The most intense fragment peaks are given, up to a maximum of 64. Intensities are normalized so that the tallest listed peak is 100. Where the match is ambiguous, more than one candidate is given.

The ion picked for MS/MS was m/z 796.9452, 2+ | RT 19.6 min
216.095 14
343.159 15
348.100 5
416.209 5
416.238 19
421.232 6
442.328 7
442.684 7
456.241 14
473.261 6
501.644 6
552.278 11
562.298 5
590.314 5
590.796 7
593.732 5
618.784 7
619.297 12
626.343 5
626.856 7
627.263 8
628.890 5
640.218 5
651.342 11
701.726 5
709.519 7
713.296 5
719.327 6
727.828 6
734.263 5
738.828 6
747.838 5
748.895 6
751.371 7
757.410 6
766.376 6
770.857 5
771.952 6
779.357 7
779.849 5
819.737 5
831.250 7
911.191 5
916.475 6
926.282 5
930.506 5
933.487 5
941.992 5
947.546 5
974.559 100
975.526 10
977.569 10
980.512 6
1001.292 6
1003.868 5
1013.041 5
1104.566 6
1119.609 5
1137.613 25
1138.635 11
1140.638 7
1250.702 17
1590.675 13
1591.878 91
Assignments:
- 216.10: a2
- 343.16: b3
- 456.24: b4
- 552.28: y4
- 619.30: b5
- 651.34: y5
- 974.56: y8
- 1119.61: y9-H2O
- 1137.61: y9
- 1250.70: y10
Proposed peptides:
  [Carbamidomethyl]-DAVIYPILVEFTR [0.30]
Observed mass: 1591.876 Da

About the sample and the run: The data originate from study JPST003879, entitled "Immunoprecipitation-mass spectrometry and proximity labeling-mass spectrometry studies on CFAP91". Taxon: Mus musculus. The study asks which proteins interact with or lie close to the radial spoke 3 protein CFAP91 in mouse testis and sperm. Testis lysates from wild-type mice and from Cfap91 knockout mice rescued with a CFAP91-BioID2-3xFLAG transgene were immunoprecipitated with anti-FLAG. Sperm from the same genotypes were biotin-labelled and streptavidin pull-downs were analysed by LC-MS/MS. Recorded for this sample: method: nanoLC-MS/MS, timsTOF Pro. Protein cleavage by trypsin.